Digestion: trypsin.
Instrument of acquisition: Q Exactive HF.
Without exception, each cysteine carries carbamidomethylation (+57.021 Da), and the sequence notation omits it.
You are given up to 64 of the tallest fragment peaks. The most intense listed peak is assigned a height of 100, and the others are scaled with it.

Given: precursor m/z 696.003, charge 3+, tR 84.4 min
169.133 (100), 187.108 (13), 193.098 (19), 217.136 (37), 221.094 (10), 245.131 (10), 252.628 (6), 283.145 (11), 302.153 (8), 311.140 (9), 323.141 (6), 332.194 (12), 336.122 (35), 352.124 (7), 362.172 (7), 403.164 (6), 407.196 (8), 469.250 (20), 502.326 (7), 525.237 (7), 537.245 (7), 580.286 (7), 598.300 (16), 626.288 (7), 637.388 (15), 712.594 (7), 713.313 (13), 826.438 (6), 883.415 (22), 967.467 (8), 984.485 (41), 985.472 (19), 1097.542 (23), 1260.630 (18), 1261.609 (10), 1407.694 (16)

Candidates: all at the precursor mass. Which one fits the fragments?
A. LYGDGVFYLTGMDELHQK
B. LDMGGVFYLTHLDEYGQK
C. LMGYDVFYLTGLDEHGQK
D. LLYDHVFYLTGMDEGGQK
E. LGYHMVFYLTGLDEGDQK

Pick C, LMGYDVFYLTGLDEHGQK. Matched b and y ions by option: 0 for A, 3 for B, 11 for C, 1 for D and 0 for E.

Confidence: 0.99
Assigned peaks: 984.485 (y9) | 217.136 (a2) | 336.122 (internal GYD) | 1097.542 (y10) | 883.415 (y8) | 469.250 (y4) | 193.098 (internal GY-CO) | 1260.630 (y11) | 1407.694 (y12) | 598.300 (y5) | 713.313 (y6) | 332.194 (y3) | 283.145 (internal FY-CO) | 245.131 (b2) | 221.094 (internal GY) | 311.140 (internal FY) | 302.153 (b3) | 967.467 (y9-NH3) | 362.172 (internal DVF) | 580.286 (y5-H2O) | 525.237 (internal YDVF)